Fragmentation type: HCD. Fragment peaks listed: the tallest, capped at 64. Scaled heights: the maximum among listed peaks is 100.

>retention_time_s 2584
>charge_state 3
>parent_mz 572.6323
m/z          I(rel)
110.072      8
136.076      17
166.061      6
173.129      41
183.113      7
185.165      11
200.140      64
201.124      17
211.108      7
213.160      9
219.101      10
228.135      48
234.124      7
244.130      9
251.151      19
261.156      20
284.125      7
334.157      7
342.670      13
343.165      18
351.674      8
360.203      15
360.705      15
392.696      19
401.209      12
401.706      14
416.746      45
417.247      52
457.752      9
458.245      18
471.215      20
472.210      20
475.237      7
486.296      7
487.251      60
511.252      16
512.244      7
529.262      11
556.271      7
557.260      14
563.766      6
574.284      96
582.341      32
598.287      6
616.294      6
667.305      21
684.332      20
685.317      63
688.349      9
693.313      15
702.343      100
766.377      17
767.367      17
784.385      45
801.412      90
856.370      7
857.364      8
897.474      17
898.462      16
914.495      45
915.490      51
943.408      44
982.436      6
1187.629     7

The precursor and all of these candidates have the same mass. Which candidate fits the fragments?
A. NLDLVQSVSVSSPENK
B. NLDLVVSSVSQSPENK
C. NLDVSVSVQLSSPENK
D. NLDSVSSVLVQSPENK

Option: D; peptide: NLDSVSSVLVQSPENK. Matched b and y ions per candidate: 7 for A, 9 for B, 9 for C and 15 for D.

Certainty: 0.99
Interpreted peaks:
702.343,y6
574.284,y5
801.412,y7
200.140,a2
685.317,b7-H2O
487.251,y4
915.490,y8 iso1
228.135,b2
784.385,b8-H2O
914.495,y8
261.156,y2
684.332,y6-H2O
392.696,y7-NH3++
343.165,b3
897.474,b9-H2O
511.252,b5-H2O
557.260,y5-NH3
342.670,y6-H2O++
401.209,y7++
185.165,int(VL-CO)
529.262,b5
244.130,y4++
213.160,int(VL)
457.752,y8++
351.674,y6++
556.271,y5-H2O
1187.629,y11
211.108,b2-NH3
598.287,b6-H2O
616.294,b6